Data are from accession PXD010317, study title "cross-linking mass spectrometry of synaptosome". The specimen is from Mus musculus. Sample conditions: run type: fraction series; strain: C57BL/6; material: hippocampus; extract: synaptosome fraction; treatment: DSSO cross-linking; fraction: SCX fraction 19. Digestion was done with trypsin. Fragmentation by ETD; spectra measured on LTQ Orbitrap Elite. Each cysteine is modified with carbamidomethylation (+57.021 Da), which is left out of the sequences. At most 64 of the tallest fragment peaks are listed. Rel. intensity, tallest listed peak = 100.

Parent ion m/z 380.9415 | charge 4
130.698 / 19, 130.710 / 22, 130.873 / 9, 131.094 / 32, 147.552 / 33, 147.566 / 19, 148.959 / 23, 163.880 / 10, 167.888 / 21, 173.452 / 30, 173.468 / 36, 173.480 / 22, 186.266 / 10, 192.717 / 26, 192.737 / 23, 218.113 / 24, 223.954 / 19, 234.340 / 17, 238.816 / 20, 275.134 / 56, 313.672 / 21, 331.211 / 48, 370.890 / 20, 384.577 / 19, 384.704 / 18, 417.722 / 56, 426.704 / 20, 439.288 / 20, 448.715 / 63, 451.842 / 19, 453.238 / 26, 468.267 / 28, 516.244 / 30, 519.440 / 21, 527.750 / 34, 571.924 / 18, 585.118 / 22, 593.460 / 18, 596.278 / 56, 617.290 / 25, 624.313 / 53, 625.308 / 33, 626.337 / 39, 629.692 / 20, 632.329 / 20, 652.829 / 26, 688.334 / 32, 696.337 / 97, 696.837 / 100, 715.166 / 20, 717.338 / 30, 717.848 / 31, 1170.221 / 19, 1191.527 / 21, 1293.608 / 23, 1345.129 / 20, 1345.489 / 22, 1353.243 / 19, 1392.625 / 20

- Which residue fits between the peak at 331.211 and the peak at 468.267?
  The residue mass of histidine (H) is 137.059, which matches the gap of 137.056.

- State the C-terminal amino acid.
  K (lysine).

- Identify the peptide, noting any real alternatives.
  AEGGPSTAAHSAHTVK
Certainty: 99%

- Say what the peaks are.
  z1 (131.09) | c2 (218.11) | c3 (275.13) | z6++ (313.67) | z3 (331.21) | z8++ (417.72) | c10++ (448.72) | z9++ (453.24) | z4 (468.27) | c6 (516.24) | c12++ (527.75) | c13++ (596.28) | c7 (617.29) | z13++ (624.31) | z6 (626.34) | z14++ (652.83) | c8 (688.33) | c15++ (696.34) | c15++ M+1 (696.84) | z15++ (717.34) | c13 (1191.53)

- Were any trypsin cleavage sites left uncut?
  Count: 0.

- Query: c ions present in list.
  c2, c3, c6, c7, c8, c10, c12, c13 and c15.

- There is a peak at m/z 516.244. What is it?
  mz=516.244; ion=c6; description=the first 6 residues (AEGGPS), charge 1+